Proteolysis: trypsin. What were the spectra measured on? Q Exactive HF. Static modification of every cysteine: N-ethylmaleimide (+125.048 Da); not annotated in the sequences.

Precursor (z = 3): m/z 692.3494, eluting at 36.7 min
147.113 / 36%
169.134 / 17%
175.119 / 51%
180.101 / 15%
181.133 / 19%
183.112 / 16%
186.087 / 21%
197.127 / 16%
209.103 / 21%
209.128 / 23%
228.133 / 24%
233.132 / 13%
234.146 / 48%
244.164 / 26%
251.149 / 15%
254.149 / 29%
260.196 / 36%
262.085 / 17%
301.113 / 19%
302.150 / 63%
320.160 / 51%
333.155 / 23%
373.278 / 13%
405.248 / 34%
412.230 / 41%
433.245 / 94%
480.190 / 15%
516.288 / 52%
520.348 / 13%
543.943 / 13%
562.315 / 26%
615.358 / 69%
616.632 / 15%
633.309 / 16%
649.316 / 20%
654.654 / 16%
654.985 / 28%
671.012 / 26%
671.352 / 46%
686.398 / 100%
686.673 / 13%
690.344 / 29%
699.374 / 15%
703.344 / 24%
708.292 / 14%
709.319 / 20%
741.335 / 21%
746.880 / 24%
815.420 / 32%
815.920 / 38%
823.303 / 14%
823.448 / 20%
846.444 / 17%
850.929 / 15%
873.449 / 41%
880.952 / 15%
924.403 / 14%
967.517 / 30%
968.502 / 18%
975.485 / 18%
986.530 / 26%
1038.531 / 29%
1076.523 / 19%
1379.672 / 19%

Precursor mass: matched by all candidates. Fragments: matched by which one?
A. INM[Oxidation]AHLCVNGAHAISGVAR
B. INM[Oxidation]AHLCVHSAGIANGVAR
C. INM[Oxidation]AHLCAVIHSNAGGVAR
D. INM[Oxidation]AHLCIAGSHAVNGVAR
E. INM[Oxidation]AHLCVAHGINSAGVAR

Option D: INM[Oxidation]AHLCIAGSHAVNGVAR. Compare the matched b and y ions: 8 for A, 9 for B, 8 for C, 15 for D and 8 for E.

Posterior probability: 0.99
Peaks accounted for: y1 +R (175.119), y5 (516.288), y6 +V (615.358), y7 +A (686.398), y8 +H (823.448), y8(2+) (412.230), y10 +GS (967.517), y11 +A (1038.531), y13 +CI (1379.672), y13(2+) (690.344), y14(2+) +L (746.880), y15(2+) +H (815.420), y16(2+) +A (850.929), y17(3+) +M[Oxidation] (616.632), y18(3+) +N (654.654), b2 +IN (228.133), b7 (924.403), precursor-CH4SO(3+) (671.012), precursor-NH3(3+) (686.673), y18(3+) iso1 (654.985), precursor-CH4SO(3+) iso1 (671.352), y15(2+) iso1 (815.920)
Further peaks fit a co-eluting peptide: FGQM[Oxidation]LGSNM[Oxidation]TEFHSQISK [z=3] - y1 (147.113), y2 (234.146), b3 (333.155), b4 (480.190), y5 (562.315), y6 (699.374), y7 (846.444), y8 (975.485)